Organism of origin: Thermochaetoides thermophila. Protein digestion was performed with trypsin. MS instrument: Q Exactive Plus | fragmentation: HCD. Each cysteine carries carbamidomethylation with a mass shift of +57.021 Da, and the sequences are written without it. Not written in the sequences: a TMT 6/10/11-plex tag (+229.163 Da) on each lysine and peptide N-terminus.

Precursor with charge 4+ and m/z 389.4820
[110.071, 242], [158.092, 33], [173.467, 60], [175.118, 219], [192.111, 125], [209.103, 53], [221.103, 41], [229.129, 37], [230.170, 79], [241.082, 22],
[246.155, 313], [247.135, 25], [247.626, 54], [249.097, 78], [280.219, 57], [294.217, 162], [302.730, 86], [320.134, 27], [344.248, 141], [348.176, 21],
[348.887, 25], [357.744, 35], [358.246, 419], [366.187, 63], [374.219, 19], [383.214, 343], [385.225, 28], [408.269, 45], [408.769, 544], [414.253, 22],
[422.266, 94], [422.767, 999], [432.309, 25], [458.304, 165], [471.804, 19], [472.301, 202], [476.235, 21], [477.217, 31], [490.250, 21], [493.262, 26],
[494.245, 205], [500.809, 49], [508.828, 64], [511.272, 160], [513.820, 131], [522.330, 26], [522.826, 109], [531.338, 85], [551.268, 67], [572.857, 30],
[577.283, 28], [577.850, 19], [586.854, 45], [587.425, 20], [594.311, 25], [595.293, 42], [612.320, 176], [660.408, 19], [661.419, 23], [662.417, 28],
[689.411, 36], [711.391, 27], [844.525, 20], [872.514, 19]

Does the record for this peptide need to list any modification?
No.

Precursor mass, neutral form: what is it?
The value is 1553.899 Da, the product of (m/z − 1.00728) and 4.

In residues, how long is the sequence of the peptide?
A total of 9 residues.

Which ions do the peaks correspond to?
175.118: y1
246.155: y2
383.214: y3
192.111: y3^2+
511.272: y4
612.320: y5
711.391: y6
587.425: b1
294.217: b1^2+
358.246: b2^2+
844.525: b3
422.767: b3^2+
472.301: b4^2+
522.826: b5^2+
586.854: b6^2+
158.092: y1-NH3
229.129: y2-NH3
366.187: y3-NH3
493.262: y4-H2O
494.245: y4-NH3
247.626: y4-NH3^2+
594.311: y5-H2O
595.293: y5-NH3
476.235: y8-NH3^2+
414.253: b3-NH3^2+
513.820: b5-H2O^2+
577.850: b6-H2O^2+
385.225: p-NH3^4+
209.103: HA internal
110.071: imm H
230.170: intact tag

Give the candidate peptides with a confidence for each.
KQEVTQHAR (very high)

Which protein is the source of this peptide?
60S ribosomal protein L43-like protein (CTHT_0026110, G0S6B0, Chaetomium thermophilum), residues 28 to 36.

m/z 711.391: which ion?
The peak at m/z 711.391 belongs to y6, i.e. the last 6 residues (VTQHAR), charge 1+.

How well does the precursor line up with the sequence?
Error -3.5 ppm vs. calculated m/z 389.4834.